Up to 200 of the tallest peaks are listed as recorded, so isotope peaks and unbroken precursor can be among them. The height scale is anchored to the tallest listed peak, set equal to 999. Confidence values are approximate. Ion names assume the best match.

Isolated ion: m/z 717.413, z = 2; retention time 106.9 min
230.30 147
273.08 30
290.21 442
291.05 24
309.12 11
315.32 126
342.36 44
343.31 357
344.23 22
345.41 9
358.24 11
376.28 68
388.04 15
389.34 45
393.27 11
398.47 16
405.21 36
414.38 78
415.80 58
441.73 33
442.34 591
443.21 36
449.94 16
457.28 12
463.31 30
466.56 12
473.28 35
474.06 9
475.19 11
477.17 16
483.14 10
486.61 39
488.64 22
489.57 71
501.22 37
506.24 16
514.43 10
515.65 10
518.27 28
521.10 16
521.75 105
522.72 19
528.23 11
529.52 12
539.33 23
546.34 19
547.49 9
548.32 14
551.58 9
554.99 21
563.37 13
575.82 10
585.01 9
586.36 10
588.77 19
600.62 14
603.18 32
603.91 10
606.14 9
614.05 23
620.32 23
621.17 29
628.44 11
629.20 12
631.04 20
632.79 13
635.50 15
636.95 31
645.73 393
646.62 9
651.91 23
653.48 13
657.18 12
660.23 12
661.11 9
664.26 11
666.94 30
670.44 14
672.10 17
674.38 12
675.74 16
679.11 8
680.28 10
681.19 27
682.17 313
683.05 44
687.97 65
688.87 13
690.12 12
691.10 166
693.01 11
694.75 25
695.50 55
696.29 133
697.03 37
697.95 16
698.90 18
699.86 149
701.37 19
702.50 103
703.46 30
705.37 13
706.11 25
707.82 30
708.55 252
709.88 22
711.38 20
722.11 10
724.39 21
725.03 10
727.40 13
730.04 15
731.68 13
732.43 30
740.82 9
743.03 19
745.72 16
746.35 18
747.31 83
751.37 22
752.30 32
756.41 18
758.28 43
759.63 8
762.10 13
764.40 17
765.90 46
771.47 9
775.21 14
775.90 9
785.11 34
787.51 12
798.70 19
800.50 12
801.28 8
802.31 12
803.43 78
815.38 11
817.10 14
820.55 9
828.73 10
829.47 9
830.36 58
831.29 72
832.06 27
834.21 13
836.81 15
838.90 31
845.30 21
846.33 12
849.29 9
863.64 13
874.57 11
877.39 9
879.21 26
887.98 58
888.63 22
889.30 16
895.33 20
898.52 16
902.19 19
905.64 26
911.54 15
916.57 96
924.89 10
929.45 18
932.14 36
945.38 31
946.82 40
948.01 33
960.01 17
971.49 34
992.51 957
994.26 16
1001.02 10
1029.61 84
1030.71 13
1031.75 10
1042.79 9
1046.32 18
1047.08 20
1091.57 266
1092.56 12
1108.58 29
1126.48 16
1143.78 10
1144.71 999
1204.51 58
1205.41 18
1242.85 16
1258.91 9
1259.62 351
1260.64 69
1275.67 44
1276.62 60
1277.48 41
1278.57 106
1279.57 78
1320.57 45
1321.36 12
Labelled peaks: y2-17 (273.08), y2 (290.21), a1 (315.32), b1 (343.31), y3 (405.21), a2 (414.38), b2 (442.34), b2 iso1 (443.21), y4-17 (501.22), y4 (518.27), b3 (539.33), b4 (702.50), b4 iso1 (703.46), parent-18^2 (708.55), y6 (732.43), b5 (803.43), b6 (916.57), y8 (992.51), b7 (1029.61), b7 iso1 (1030.71), y9 (1091.57), y9 iso1 (1092.56), b8 (1144.71), b9 (1259.62), b9 iso1 (1260.64)
Suggested sequence: (tmt)-LVPYTLLDDR
Posterior probability: 0.99
Molecular formula: C63[13C]4H109N14[15N]O19
Calculated monoisotopic mass: 1432.8129 Da
Share of listed intensity explained: 50%
Bonds covered: 9 of 9
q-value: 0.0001
Protein match: Ryanodine receptor 2 (Ryr2, E9Q401)
Residues: 1032-1041
Protein's organism: Mus musculus
Neutral mass: 1432.811 Da

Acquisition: The material is from Mus musculus. Protease for the digest: trypsin. The peptide ions were fragmented by CID. Fragments were measured at unit resolution, so match them within 0.5 m/z.